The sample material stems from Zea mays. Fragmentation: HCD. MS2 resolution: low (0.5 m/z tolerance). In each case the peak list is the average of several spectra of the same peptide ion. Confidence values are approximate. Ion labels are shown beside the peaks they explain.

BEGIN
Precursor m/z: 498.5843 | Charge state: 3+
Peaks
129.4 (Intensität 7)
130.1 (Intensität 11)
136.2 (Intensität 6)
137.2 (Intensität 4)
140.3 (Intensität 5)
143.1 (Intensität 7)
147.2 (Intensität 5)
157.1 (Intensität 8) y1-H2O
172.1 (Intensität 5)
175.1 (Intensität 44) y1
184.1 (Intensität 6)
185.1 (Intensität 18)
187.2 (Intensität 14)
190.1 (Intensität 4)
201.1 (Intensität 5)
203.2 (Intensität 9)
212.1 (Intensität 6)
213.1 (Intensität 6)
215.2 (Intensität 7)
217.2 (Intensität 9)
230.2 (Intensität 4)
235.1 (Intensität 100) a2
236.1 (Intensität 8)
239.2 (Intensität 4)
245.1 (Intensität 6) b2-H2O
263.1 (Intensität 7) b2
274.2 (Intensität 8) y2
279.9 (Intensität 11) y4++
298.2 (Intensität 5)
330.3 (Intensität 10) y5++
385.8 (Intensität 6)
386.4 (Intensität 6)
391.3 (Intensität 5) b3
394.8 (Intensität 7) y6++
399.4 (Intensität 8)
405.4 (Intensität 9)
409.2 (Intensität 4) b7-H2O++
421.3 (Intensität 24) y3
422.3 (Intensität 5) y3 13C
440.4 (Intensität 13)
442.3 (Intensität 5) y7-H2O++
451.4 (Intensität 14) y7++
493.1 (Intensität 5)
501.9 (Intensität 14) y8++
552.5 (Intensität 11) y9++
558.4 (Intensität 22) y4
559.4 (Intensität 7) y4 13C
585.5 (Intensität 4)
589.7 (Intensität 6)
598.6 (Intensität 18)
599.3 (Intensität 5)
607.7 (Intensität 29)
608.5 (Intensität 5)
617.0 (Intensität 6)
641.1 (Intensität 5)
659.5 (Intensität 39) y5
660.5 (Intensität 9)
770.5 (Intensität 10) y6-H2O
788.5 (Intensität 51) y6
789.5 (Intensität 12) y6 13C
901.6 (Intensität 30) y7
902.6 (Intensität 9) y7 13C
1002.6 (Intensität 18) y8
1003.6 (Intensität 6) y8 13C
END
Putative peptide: DFQTTLETHFVR
Confidence in the match: firm, 99%
Mods: none
Calculated mass: 1492.7310 Da
Share of listed intensity explained: 63%
Bond coverage: 10 of 11
Source protein: Tau-cadinol synthase (TPS7, Q5GJ59)
Protein positions: 533-544
Order not shown by the fragments: D1-F2